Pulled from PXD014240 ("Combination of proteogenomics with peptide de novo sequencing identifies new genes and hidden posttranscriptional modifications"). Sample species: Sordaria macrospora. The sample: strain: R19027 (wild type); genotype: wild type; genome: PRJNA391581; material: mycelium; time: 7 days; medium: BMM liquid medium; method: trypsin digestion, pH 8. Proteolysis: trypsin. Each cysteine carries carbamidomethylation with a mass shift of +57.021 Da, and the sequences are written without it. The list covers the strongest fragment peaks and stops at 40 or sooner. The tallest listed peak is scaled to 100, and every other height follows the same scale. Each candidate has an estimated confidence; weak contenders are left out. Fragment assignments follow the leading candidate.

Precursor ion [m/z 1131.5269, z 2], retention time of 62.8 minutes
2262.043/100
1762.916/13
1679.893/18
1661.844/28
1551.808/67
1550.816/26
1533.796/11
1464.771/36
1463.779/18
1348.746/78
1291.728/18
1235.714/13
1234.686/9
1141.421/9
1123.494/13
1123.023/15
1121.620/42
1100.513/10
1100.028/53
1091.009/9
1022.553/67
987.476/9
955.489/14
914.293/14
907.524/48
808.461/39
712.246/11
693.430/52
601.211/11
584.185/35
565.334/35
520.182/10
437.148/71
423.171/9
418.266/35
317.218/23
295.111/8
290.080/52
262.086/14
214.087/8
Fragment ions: p 2262.043, y13 1348.746, b3 437.148, y9 1022.553, y6 693.430, b2 290.080, y8 907.524, y10 1121.620, y7 808.461, y4 418.266, y5 565.334, b4 584.185, y16-NH3 1661.844, y15 1550.816, y3 317.218, y12 1291.728, y14 1463.779, p-NH3 2+ 1123.023, b7 914.293, a2 262.086, b5 712.246, y15-NH3 1533.796, b4-CH4SO 520.182, b10 1141.421, int(FM[Oxidation]Q) 423.171, int(FM[Oxidation]) 295.111
Best candidate: CEFM[Oxidation]QSDGGLVDVDKFTGLK
Assignment confidence: very strong, 99%
Modified residues: oxidation on M4
Elemental formula: C97H152N24O34S2
Calculated monoisotopic mass: 2261.0344 Da
Share of listed intensity explained: 75%
Backbone bonds with an ion: 15 of 19
Protein match: 5-oxoprolinase (SMACR_03136, A0A8S8ZXX1)
Location: 295-314
Measured neutral mass: 2261.039 Da